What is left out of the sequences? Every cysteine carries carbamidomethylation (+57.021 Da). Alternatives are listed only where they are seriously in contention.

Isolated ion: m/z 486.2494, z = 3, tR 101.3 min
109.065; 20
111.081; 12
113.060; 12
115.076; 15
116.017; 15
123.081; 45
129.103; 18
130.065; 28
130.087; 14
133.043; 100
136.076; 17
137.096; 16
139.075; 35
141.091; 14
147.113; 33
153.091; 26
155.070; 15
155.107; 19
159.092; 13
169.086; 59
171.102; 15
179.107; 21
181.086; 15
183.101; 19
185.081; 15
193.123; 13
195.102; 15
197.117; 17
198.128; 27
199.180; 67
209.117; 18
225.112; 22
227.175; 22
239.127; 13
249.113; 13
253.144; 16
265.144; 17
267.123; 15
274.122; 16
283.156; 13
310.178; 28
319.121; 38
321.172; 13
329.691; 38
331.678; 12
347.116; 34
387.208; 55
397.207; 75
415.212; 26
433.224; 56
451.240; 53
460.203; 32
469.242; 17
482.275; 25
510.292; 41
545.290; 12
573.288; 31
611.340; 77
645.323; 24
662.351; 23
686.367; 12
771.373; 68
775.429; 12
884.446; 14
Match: LLCWLCTLSYK (99%)
Modifications: only the fixed ones; Molecular formula: C67H105N15O17S2; Calculated mass: 1455.7254 Da; Precursor error: +0.6 ppm; Matched intensity: 42%; Stretches of unproven order: none
Fragment annotation: 129.103 [y1-H2O+]; 130.087 [y1-NH3+]; 133.043 [Imm-C(cam)]; 136.076 [Imm-Y]; 147.113 [y1+]; 159.092 [Imm-W]; 199.180 [a2+]; 227.175 [b2+]; 310.178 [y2+]; 387.208 [b3+]; 397.207 [y3+]; 460.203 [internal-LCW]; 510.292 [y4+]; 545.290 [a4+]; 573.288 [b4+]; 611.340 [y5+]; 686.367 [b5+]; 771.373 [y6+]; 884.446 [y7+]

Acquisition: The sample derives from Homo sapiens. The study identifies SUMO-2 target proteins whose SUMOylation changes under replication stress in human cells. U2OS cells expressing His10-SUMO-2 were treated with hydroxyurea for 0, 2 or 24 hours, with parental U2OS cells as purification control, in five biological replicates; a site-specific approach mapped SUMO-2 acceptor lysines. Recorded for this sample: strain: U2OS; extract: His10-SUMO-2 conjugate purification (denaturing). For digestion, trypsin was used. Precursors were fragmented using HCD.